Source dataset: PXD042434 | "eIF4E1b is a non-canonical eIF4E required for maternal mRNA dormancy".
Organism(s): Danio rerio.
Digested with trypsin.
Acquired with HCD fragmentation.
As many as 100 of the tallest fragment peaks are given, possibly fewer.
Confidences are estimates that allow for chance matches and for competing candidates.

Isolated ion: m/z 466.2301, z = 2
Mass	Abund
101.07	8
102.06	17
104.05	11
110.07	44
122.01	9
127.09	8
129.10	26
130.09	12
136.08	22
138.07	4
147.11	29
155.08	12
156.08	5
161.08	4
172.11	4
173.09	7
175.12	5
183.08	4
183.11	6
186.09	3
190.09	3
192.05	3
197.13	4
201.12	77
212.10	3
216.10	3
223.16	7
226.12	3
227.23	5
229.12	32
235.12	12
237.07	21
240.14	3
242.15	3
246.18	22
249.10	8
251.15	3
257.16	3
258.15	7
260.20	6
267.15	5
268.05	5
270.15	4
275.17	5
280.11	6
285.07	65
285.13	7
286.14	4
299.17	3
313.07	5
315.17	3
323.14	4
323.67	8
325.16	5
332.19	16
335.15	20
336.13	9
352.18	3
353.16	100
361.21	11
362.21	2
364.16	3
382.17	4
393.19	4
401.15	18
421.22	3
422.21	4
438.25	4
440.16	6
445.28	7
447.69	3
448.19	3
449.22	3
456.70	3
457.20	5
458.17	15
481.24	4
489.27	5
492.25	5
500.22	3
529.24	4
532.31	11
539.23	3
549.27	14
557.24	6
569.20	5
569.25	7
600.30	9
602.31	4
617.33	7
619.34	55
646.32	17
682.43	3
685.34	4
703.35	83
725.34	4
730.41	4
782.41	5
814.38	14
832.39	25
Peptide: VEGPGMDVK
How sure: 0.90
Mods: none
Chemical formula: C39H66N10O14S
Precursor error: -2.6 ppm
From protein: AHNAK nucleoprotein (ahnak, F1QZ50)
Taxon: Danio rerio
Measured neutral mass: 930.446 Da
Annotation: y1 (147.11), y2 (246.18), y3 (361.21), y4 (492.25), y5 (549.27), y6 (646.32), y6(2+) (323.67), y7 (703.35), y7(2+) (352.18), y8 (832.39), b2 (229.12), b3 (286.14), y1-18 (129.10), y1-17 (130.09), y7-18 (685.34), y8-18 (814.38), a2 (201.12), a3 (258.15), internal GPG (212.10), internal PGMD (401.15), internal PGMDV (500.22), imm. E (102.06), imm. M (104.05)